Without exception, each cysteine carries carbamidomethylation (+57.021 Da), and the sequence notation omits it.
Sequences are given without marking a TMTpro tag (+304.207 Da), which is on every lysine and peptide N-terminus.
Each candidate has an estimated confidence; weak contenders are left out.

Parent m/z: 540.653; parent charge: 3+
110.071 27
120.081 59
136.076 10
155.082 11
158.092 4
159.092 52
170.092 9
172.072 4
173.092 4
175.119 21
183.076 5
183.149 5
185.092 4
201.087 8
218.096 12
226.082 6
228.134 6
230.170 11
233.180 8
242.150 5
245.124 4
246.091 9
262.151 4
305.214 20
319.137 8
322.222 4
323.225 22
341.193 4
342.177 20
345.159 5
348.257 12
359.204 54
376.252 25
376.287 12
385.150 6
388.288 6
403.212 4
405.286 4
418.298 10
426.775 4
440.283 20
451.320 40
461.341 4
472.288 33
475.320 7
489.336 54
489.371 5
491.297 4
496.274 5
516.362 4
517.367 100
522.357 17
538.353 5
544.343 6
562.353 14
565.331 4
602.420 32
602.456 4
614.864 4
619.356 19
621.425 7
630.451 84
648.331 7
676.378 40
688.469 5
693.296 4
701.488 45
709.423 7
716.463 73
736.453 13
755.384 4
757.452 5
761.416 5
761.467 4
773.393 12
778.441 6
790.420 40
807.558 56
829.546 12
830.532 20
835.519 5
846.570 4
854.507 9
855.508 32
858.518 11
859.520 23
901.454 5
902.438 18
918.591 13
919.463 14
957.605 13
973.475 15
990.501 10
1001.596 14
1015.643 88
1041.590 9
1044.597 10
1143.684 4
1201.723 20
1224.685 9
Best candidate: VILAENGFLPSR (prob. 0.99)
Modifications: only the fixed ones | Backbone bonds with an ion: 10 of 11 | Precursor neutral mass: 1618.937 Da | Termini: one end was not made by the enzyme | Order not shown by the fragments: V1-I2
Annotated peaks:
| m/z | ion |
|---|---|
| 175.119 | y1 |
| 262.151 | y2 |
| 359.204 | y3 |
| 472.288 | y4 |
| 619.356 | y5 |
| 676.378 | y6 |
| 790.420 | y7 |
| 919.463 | y8 |
| 990.501 | y9 |
| 517.367 | b2 |
| 630.451 | b3 |
| 701.488 | b4 |
| 830.532 | b5 |
| 1001.596 | b7 |
| 158.092 | y1-NH3 |
| 245.124 | y2-NH3 |
| 341.193 | y3-H2O |
| 342.177 | y3-NH3 |
| 228.134 | y4-NH3++ |
| 773.393 | y7-NH3 |
| 901.454 | y8-H2O |
| 902.438 | y8-NH3 |
| 973.475 | y9-NH3 |
| 376.287 | a1 |
| 489.371 | a2 |
| 602.456 | a3 |
| 120.081 | F immonium |
| 305.214 | cleaved tag |

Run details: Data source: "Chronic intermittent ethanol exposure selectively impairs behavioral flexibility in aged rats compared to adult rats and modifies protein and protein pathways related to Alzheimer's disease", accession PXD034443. The sample derives from Rattus norvegicus. The sample: material: hippocampus; time: aged (70 weeks old at start); tmt mix: ethanol gavage and water gavage rats; fraction: 12. Cleaved with trypsin. Spectrometer: Q Exactive HF.